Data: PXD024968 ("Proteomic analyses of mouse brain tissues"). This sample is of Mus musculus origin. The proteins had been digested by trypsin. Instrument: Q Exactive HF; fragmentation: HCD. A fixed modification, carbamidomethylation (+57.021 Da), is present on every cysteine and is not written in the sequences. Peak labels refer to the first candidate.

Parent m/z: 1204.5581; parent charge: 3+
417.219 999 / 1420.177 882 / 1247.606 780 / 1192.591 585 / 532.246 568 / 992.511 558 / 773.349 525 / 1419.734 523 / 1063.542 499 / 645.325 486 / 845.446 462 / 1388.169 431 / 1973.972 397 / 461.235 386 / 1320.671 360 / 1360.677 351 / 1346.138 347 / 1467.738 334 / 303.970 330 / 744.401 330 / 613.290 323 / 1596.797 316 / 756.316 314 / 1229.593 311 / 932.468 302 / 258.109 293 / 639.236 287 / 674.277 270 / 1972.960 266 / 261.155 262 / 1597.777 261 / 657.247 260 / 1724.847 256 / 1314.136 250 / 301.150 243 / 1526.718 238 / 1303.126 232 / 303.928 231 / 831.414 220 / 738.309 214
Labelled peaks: y3 +QNR at 417.22; y4 +D at 532.25; y5 +I at 645.33; y6 +V at 744.40; y7 +T at 845.45; y8 +F at 992.51; y9 +A at 1063.54; y10 +E at 1192.59; y11 +K at 1320.67; y12 +F at 1467.74; y13 +E at 1596.80; y14 +Q at 1724.85; y20(2+) at 1229.59; y21(2+) +M[+15.9949] at 1303.13; y23(2+) +FS at 1420.18; y25(2+) +NV at 1526.72; b8 at 674.28; b9 +V at 773.35; y23-64(2+) at 1388.17; b8-17 at 657.25; b9-17 at 756.32; internal QE at 258.11; internal SNV at 301.15
First choice: AGAEGSSNVFSM[+15.9949]FDQTQ[+0.9840]IQEFKEAFTVIDQNR
Conf.: 0.45
Not ruled out: AGAEGSSNVFSM[+15.9949]FDQ[+0.9840]TQIQEFKEAFTVIDQNR, probability 0.45; AGAEGSSNVFSM[+15.9949]FDQTQIQ[+0.9840]EFKEAFTVIDQNR, probability 0.05
The peaks do not settle the modification site.
Protein: Myosin regulatory light chain 11 (Myl11, P97457)
Protein positions: 10-41
Species: Mus musculus
Observed mass: 3610.652 Da